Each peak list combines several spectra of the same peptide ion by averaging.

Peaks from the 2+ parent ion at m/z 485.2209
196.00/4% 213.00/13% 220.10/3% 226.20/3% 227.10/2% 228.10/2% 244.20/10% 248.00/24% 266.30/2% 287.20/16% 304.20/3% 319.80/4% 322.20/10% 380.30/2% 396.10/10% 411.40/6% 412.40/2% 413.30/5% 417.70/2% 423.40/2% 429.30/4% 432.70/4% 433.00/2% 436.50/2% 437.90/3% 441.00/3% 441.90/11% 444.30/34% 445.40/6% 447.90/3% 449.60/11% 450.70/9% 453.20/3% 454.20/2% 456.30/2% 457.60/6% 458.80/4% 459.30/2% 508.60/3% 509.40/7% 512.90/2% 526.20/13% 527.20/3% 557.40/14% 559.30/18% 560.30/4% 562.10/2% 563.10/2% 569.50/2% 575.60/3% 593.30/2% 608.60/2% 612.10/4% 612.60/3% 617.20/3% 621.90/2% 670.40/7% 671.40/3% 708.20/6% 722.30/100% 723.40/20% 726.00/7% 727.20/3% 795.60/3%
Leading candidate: SC[Carbamidomethyl]YDSLPK - 0.99
Mods: carbamidomethylation on C2
Source protein: Dihydrofolate reductase (dfr1, P36591)
Residues: 293-300
Residues the ladder does not order: S5-L6, P7-K8
Annotated peaks:
220.10 a2
226.20 y2-H2O
244.20 y2
248.00 b2
441.90 y7²⁺
444.30 y4
445.40 y4+i
526.20 b4
527.20 b4+i
559.30 y5
560.30 y5+i
708.20 b6-H2O
722.30 y6
723.40 y6+i

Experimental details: Derived from Schizosaccharomyces pombe. The fragments were produced by CID. Fragment m/z values are accurate only to about 0.5.